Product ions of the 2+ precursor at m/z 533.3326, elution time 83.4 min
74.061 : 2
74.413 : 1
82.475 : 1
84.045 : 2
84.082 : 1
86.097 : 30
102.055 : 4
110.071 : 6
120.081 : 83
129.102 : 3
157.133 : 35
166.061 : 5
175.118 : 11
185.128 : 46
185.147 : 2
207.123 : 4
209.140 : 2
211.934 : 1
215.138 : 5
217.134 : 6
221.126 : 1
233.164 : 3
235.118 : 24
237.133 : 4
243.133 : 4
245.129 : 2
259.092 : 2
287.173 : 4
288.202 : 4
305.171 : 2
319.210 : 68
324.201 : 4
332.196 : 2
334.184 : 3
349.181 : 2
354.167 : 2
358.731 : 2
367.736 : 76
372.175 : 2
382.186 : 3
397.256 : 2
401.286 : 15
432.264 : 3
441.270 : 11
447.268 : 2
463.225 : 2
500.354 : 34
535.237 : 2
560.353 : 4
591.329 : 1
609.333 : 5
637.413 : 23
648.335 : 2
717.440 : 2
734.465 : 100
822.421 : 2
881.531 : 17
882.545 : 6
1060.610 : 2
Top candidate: ALFPHVLLR
Certainty: almost certain
Modifications: none
Elemental formula: C52H84N14O10
Source protein: Metalloprotease (BATR1942_06230, A0ABM5LWT2)
Position in protein: 46-54
Protein's organism: Bacillus atrophaeus
Observed mass: 1064.651 Da
Residues the ladder does not order: A1-L2
Interpreted peaks: 175.118 (y(1) +R), 288.202 (y(2) +L), 401.286 (y(3) +L), 500.354 (y(4) +V), 637.413 (y(5) +H), 319.210 (y(5)^2), 734.465 (y(6) +P), 367.736 (y(6)^2), 881.531 (y(7) +F), 441.270 (y(7)^2), 185.128 (b(2) +AL), 332.196 (b(3) +F), 717.440 (y(6)-NH3), 157.133 (a(2)), 207.123 (PH-CO internal), 209.140 (HV-CO internal), 217.134 (FP-CO internal), 235.118 (PH internal), 237.133 (HV internal), 245.129 (FP internal), 334.184 (PHV internal), 382.186 (FPH internal), 447.268 (PHVL internal), 560.353 (PHVLL internal), 86.097 (imm L/I), 110.071 (imm H), 120.081 (imm F)

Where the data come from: Material from Bacillus atrophaeus ATCC 9372 was analysed. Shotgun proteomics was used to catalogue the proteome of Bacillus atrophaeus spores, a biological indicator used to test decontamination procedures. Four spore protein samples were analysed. Recorded for this sample: strain: ATCC 9372; material: spores; extract: SDS-PAGE single band, trypsin digest. Protease for the digest: trypsin. Tandem mass spectra were obtained on Q Exactive HF.